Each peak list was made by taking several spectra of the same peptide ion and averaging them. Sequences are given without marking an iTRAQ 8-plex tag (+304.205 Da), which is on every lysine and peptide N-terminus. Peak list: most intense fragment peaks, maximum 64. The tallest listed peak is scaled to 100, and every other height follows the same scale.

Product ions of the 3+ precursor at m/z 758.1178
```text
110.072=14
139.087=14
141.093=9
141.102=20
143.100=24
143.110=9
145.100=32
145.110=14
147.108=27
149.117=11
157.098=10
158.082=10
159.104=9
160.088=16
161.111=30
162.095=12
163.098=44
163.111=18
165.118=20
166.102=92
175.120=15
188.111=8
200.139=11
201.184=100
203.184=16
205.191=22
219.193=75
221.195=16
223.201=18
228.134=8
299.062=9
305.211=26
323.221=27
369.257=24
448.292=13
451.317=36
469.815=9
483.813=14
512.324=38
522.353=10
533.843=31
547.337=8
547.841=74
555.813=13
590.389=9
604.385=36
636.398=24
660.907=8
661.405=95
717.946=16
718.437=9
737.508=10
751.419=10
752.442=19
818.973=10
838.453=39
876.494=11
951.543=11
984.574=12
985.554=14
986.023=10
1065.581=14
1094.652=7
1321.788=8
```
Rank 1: KTGAGALNISDNAK [99%]
Modified residues: only the fixed ones
Chemical formula: C77[13C]21H170N27[15N]3O30
Calculated mass: 2271.3315 Da
Share of listed intensity explained: 37%
Assigned peaks:
mz,ion
305.211,cleaved tag
369.257,b1++
448.292,b3++
451.317,y1
483.813,b4++
512.324,b5++
522.353,y2
547.841,b6++
604.385,b7++
636.398,y3
661.405,b8++
717.946,b9++
718.437,b9++ 13C
737.508,b1
751.419,y4
752.442,parent-NH3+++
818.973,b11++
838.453,y5
951.543,y6
1065.581,y7
1321.788,b8

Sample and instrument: Species of origin: Escherichia coli. The data were collected using HCD fragmentation.